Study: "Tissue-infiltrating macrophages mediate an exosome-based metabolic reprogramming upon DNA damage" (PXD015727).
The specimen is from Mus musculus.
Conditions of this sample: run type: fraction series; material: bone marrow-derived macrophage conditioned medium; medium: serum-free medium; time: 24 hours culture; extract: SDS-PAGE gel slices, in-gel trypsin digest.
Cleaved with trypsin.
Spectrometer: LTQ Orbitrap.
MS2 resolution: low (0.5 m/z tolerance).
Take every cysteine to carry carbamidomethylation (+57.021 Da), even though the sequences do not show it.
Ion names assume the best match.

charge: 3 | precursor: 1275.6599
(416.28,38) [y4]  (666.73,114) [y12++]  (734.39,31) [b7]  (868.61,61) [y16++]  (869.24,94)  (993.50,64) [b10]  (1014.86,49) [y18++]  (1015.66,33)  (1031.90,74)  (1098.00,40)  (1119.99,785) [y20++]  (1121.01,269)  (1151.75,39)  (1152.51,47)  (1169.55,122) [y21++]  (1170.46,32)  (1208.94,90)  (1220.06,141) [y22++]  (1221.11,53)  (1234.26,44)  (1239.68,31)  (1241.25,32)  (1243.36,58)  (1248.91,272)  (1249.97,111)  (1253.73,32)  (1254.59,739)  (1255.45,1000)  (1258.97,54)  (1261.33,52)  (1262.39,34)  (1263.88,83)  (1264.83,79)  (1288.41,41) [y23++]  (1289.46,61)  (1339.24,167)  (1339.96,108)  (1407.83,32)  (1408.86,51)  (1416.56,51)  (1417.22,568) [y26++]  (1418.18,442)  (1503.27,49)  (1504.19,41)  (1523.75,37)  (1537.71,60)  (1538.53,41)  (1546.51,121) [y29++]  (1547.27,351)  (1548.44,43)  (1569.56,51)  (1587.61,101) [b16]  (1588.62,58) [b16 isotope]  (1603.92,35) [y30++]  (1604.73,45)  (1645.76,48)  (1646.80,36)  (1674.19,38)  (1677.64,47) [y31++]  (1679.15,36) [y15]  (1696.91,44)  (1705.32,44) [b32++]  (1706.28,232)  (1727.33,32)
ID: TTGIVM(ox)DSGDGVTHTVPIYEGYALPHAILRLDLAGR
Probability: 90%
Competing matches: none in contention
Mods: oxidation on M6
Elemental formula: C169H270N46O53S
Calculated monoisotopic mass: 3823.9567 Da
Cleavages seen: 13 of 35
Measured neutral mass: 3823.958 Da
Order not shown by the fragments: T1-V5, S8-D10, G11-T13, P17-I18, Y19-E20, Y22-L24, P25-D32, L33-R36